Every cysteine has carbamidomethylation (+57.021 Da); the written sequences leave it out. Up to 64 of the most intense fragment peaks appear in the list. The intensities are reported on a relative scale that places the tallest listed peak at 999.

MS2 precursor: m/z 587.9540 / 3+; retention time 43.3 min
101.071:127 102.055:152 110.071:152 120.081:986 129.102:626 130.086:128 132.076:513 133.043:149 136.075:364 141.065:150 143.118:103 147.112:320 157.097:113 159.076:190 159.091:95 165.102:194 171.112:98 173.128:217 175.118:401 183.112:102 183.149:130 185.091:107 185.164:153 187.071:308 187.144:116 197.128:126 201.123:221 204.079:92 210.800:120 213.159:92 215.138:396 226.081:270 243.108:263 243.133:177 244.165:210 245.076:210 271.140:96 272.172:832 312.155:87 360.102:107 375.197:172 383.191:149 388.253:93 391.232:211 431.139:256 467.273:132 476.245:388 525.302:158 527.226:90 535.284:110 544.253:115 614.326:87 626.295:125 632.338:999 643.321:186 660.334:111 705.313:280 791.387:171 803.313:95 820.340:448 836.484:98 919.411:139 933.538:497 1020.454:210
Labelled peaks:
| m/z | ion |
|---|---|
| 102.055 | imm E |
| 129.102 | a2 |
| 133.043 | imm C(cam) |
| 157.097 | b2 |
| 175.118 | y1 |
| 271.140 | b3 |
| 375.197 | y3 |
| 476.245 | y4 |
| 527.226 | b5-NH3 |
| 544.253 | b5 |
| 626.295 | b6-NH3 |
| 643.321 | b6 |
| 705.313 | y6 |
| 803.313 | y7-NH3 |
| 820.340 | y7 |
| 919.411 | y8 |
| 1020.454 | y9 |
Top candidate: VGNLCVVTVDNDTAER
Match confidence: 99%
Bond coverage: 11 of 15; Protein: Aspartate aminotransferase (LOC116291719, A0A6P8HQA5)

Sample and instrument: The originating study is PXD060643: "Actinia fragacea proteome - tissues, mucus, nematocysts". The sample is from Actinia fragacea. Sample conditions: material: nematocysts; extract: SDT buffer protein extract, trypsin digest. Peptides were generated by digestion with trypsin. Measurements were performed with Q Exactive HF as the instrument.